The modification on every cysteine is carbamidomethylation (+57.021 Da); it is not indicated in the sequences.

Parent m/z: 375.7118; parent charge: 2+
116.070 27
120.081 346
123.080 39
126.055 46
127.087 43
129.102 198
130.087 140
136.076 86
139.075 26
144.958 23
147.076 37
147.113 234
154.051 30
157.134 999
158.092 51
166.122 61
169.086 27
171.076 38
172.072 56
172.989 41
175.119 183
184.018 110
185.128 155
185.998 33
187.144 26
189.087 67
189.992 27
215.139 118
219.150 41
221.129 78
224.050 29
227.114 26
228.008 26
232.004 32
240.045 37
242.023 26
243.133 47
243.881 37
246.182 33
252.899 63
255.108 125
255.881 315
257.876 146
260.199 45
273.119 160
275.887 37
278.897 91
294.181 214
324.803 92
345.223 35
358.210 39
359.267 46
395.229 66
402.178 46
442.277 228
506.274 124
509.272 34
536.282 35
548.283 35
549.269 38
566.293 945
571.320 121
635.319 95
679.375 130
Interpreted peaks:
120.08	imm(F)
129.10	y1-18
130.09	y1-17
147.11	y1
157.13	a2
172.07	int GN
185.13	b2
255.11	int GNT-18
273.12	int GNT
294.18	y2
395.23	y3
509.27	y4
548.28	y5-18
549.27	y5-17
566.29	y5
679.38	y6
Top hit: ALGNTFK
Confidence: 99%
Lower-ranked matches: -
Modified residues: none
Formula: C34H55N9O10
Theoretical neutral mass: 749.4072 Da
Mass error: +2.5 ppm
Explained intensity: 56%
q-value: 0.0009
Measured neutral mass: 749.409 Da
Order taken from the database: none

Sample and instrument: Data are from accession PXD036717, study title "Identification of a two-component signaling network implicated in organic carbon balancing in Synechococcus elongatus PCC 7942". The sample is from Synechococcus elongatus PCC 7942 = FACHB-805. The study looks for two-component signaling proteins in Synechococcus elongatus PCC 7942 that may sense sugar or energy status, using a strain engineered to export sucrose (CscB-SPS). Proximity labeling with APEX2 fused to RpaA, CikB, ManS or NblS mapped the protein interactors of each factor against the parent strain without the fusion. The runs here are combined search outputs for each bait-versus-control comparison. Sample conditions: strain: PCC 7942; material: cells; genotype: sucrose export strain (CscB-SPS); extract: streptavidin-enriched biotinylated proteins; comparison: ManS-APEX2 bait versus parent strain without fusion. Digestion protease: trypsin. The experiment used Q Exactive as its mass spectrometer. Fragment peaks have been charge-reduced to 1+ wherever their charge could be determined.